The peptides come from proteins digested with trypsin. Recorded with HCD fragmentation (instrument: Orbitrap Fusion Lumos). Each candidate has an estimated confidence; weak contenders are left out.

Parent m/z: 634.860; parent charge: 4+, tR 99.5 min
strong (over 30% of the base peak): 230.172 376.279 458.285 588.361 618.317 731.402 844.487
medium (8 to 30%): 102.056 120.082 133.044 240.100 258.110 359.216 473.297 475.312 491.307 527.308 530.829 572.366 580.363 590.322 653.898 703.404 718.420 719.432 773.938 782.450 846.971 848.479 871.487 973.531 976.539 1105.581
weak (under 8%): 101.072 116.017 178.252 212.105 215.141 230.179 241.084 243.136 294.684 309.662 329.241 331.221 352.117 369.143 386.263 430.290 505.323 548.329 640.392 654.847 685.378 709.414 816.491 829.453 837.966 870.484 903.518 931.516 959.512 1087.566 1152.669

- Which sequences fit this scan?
  [TMT6plex]-EVC[Carbamidomethyl]LLEQEFVK[TMT6plex]DPDK[TMT6plex]
Match probability: 0.99
Other candidates: none

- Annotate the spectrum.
  b3 (618.317); b4 (731.402); y3 (588.361); y1 (376.279); tag ion (230.172); b5 (844.487); b2 (458.285); y7^2 (653.898); b6 (973.531); y5^2 (530.829); b1 (359.216); a4 (703.404); FVK[TMT6plex]D internal (719.432); y6^2 (580.363); EQ-18 internal (240.100); y8^2 (718.420); y2-18 (473.297); a3 (590.322); immonium F (120.082); y9^2 (782.450); y2 (491.307); y9-17^2 (773.938); y10^2 (846.971); EQ internal (258.110); VK[TMT6plex]D internal (572.366); immonium C(cam) (133.044); immonium E (102.056); LE internal (243.136); a2 (430.290); y3^2 (294.684); a5 (816.491); y10-18^2 (837.966); y4-18 (685.378); LE-28 internal (215.141); y8-18^2 (709.414); y11^2 (903.518); immonium Q (101.072); a1 (331.221)